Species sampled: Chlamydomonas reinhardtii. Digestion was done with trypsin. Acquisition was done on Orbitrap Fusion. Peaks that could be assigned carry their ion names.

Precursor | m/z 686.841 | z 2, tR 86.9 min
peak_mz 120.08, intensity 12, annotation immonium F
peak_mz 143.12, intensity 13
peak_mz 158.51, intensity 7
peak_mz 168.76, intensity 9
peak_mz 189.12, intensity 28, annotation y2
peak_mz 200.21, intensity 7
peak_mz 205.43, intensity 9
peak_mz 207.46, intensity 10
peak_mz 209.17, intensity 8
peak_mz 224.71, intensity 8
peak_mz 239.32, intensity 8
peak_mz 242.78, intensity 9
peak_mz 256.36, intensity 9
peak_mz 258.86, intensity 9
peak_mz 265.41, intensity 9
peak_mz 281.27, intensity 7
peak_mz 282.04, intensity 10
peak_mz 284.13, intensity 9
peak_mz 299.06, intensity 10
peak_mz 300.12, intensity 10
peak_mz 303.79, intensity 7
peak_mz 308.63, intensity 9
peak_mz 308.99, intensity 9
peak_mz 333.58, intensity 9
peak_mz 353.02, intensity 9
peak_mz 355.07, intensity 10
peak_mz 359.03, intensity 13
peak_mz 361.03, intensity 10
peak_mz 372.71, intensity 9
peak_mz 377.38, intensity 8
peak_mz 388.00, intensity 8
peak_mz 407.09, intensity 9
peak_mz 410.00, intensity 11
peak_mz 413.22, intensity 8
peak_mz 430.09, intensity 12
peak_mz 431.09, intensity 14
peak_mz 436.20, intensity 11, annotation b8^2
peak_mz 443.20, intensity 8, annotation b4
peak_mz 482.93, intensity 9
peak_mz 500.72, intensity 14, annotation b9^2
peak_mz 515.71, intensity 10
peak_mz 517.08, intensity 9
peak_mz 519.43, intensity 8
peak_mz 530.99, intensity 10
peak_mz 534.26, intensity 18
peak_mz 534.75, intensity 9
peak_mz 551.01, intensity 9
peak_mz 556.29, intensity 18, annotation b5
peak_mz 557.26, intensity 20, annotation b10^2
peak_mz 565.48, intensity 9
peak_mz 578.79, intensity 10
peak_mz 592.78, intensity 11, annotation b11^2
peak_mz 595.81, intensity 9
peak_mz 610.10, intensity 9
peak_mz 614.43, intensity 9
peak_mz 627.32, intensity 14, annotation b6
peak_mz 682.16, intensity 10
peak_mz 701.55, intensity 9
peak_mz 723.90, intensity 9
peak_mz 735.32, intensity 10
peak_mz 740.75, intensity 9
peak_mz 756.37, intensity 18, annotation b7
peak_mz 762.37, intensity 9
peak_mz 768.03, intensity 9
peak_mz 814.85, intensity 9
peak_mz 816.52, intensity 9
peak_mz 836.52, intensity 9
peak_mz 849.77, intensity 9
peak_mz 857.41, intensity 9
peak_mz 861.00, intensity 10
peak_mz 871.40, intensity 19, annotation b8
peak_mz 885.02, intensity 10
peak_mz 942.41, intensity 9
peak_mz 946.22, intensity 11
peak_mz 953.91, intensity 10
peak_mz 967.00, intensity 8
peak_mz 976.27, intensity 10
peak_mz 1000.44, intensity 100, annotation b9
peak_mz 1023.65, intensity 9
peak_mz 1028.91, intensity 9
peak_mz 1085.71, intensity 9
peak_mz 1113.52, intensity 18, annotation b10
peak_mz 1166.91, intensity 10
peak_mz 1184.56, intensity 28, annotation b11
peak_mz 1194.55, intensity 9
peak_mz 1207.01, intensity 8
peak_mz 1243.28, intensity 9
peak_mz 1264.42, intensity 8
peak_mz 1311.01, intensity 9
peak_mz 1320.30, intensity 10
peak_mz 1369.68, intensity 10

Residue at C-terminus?
V, that is, valine.

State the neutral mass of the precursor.
M = (m/z − 1.00728) × 2 = 1371.667 Da.

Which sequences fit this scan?
1. FSAHLAEDEIAAV (prob. 99%)

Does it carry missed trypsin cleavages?
Count: 0.